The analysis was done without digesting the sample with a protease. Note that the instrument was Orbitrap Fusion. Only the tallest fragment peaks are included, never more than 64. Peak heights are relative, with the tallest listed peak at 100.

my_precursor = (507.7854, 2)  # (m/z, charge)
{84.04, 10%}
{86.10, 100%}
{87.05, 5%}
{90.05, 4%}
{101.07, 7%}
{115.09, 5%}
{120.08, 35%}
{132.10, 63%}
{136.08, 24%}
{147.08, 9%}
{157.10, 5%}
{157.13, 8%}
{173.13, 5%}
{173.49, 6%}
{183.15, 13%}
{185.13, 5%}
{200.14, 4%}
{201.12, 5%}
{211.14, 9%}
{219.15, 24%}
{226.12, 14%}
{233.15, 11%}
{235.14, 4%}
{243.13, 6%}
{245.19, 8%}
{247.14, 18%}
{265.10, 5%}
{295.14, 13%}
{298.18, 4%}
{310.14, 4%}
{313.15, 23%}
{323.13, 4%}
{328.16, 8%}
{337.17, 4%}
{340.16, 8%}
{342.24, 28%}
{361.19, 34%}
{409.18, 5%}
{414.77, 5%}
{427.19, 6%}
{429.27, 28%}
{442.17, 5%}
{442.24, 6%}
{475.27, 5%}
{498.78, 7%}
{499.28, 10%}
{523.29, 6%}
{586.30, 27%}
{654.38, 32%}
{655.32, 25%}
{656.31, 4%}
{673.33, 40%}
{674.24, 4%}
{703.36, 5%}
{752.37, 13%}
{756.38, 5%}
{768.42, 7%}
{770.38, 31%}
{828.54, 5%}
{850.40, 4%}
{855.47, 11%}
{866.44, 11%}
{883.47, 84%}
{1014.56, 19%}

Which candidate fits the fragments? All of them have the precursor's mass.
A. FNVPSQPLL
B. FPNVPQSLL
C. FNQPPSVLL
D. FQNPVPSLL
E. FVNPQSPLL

E (FVNPQSPLL). Ion matches (b and y): 8 for A, 4 for B, 4 for C, 6 for D and 12 for E.

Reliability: 0.99
Peak identities:
immonium L/I 86.10
b8 883.47
y1 132.10
b6 673.33
immonium F 120.08
b3 361.19
y6 654.38
b7 770.38
y3 342.24
y4 429.27
b5 586.30
b6-H2O 655.32
a2 219.15
internal PQS 313.15
p 1014.56
b2 247.14
internal PQ 226.12
internal PQS-H2O 295.14
internal PL-CO 183.15
b7-H2O 752.37
b8-NH3 866.44
a8 855.47
immonium Q-NH3 84.04
p-NH3 2+ 499.28
internal PL 211.14
y2 245.19
internal NPQ 340.16
immonium Q 101.07
y7 768.42
p-H2O 2+ 498.78
internal PQSPL 523.29
internal NPQS 427.19
immonium N 87.05
internal SPL 298.18